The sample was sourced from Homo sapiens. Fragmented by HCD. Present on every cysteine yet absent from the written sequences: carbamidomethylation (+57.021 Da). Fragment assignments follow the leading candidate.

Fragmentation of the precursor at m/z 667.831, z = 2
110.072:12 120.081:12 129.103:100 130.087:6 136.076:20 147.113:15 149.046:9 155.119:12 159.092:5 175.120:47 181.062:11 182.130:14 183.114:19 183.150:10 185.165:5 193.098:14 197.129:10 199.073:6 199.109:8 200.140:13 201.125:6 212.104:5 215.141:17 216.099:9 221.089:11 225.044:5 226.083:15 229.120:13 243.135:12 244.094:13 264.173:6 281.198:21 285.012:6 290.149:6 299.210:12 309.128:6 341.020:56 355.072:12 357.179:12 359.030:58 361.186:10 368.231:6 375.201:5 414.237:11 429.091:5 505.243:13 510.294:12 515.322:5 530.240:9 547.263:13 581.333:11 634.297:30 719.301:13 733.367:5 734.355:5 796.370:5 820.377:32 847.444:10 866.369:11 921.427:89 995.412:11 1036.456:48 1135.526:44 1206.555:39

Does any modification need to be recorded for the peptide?
No, nothing to report.

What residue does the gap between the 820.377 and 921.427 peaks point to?
Taking the difference yields 101.050, in agreement with threonine (T), residue mass 101.048.

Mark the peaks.
y1 +R 175.120
y3 +GE 361.186
y4 +W 547.263
y5 +S 634.297
y6 +W 820.377
y7 +T 921.427
y8 +D 1036.456
y9 +V 1135.526
y10 +A 1206.555
b2 +KA 200.140
b3 +V 299.210
b4 +D 414.237
y4-NH3 530.240
b2-H2O 182.130
b2-NH3 183.114
b3-H2O 281.198
imm W 159.092

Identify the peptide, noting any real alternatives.
KAVDTWSWGER
Assignment confidence: 0.99